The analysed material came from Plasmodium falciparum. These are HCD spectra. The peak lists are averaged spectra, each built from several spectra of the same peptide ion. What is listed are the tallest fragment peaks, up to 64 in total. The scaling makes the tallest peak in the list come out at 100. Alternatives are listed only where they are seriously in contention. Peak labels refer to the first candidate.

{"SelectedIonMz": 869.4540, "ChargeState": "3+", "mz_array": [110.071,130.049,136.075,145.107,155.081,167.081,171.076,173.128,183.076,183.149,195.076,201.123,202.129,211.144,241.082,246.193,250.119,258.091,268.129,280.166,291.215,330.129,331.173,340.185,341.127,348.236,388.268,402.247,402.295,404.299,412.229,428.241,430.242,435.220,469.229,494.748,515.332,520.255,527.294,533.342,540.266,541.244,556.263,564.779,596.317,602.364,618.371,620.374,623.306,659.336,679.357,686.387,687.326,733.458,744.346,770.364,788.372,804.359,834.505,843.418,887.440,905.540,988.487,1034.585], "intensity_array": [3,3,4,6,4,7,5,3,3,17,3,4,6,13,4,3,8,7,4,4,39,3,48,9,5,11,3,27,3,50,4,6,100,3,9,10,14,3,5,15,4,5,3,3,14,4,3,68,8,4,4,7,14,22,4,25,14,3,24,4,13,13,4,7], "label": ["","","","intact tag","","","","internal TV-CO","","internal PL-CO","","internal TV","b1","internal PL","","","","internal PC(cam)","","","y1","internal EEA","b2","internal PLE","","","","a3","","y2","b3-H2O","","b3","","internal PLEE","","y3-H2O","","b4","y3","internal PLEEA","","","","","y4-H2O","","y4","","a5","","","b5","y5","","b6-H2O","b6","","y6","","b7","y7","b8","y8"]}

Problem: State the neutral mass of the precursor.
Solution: Taking the proton mass 1.00728 off the m/z and then multiplying by 3 gives 2605.340 Da.

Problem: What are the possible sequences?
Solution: (itraq4)-GEVPC(cam)TVTSASPLEEATLSELK(itraq4)
Chance of being right: 0.99